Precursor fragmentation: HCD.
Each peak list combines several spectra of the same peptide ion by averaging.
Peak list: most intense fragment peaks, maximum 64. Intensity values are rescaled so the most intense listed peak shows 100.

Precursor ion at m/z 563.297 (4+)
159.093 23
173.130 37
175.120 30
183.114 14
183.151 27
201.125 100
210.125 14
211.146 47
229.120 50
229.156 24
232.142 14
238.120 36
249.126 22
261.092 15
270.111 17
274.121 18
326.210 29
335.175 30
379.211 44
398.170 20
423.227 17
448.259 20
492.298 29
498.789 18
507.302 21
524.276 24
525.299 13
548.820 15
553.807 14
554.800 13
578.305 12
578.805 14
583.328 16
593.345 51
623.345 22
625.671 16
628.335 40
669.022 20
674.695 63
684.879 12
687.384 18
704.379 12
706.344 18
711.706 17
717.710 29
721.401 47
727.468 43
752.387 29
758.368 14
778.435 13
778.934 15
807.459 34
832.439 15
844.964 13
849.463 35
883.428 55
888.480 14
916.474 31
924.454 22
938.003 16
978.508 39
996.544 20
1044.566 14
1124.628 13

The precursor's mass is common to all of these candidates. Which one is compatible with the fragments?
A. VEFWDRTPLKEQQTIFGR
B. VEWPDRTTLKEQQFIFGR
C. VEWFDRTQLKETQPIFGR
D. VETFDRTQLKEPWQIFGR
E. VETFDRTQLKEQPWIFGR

VEFWDRTPLKEQQTIFGR (A). Compare the matched b and y ions: 16 for A, 8 for B, 9 for C, 7 for D and 7 for E.

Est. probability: 99%
Ion assignments: 159.093: imm. W; 175.120: y1; 183.151: int. PL-CO; 201.125: a2; 211.146: int. PL; 229.120: b2; 232.142: y2; 379.211: y3; 492.298: y4; 525.299: y13³⁺; 553.807: y9²⁺; 593.345: y5; 625.671: y15³⁺; 628.335: b10-NH3²⁺; 674.695: y16³⁺; 704.379: y6-NH3; 717.710: y17³⁺; 721.401: y6; 778.934: y13-NH3²⁺; 832.439: y7-NH3; 844.964: y14²⁺; 849.463: y7; 938.003: y15²⁺; 978.508: y8